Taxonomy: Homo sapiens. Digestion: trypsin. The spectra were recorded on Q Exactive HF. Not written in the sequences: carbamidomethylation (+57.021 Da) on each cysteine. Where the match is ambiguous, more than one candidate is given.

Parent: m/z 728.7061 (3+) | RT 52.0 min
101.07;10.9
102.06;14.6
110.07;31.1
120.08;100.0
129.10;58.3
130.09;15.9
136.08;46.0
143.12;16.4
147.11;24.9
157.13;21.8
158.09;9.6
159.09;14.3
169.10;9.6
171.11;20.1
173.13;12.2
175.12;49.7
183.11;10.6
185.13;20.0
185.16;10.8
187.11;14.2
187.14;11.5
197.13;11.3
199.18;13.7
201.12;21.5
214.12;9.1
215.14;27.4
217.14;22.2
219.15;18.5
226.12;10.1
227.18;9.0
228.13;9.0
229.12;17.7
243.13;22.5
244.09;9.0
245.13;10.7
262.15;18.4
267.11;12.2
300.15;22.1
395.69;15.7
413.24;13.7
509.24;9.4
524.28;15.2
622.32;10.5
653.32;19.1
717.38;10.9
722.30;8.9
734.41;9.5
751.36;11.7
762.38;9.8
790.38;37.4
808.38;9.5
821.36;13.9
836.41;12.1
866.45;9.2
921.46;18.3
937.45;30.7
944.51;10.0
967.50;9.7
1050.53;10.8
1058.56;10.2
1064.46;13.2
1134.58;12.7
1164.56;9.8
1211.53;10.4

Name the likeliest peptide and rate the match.
LEEHLEGIVNIFHQ[+0.9840]YSVR
Match probability: 99%

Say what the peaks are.
* 102.06 = imm(E)
* 110.07 = imm(H)
* 120.08 = imm(F)
* 136.08 = imm(Y)
* 143.12 = GI-CO internal
* 158.09 = y1-NH3
* 169.10 = SV-H2O internal
* 171.11 = GI internal
* 175.12 = y1
* 187.11 = SV internal
* 214.12 = VN internal
* 215.14 = a2
* 228.13 = NI internal
* 243.13 = b2
* 267.11 = EH internal
* 300.15 = LEG internal
* 395.69 = y6++
* 413.24 = LEGI internal
* 509.24 = b4
* 524.28 = y4
* 622.32 = b5
* 653.32 = y5
* 717.38 = y12++
* 751.36 = b6
* 790.38 = y6
* 808.38 = b7
* 921.46 = b8
* 937.45 = y7
* 1050.53 = y8
* 1134.58 = b10
* 1164.56 = y9

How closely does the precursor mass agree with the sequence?
theoretical_mz=728.7076; error=-2.1 ppm.

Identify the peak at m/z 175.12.
m/z: 175.12 | Ion: y1 | Description: the last residue (R), charge 1+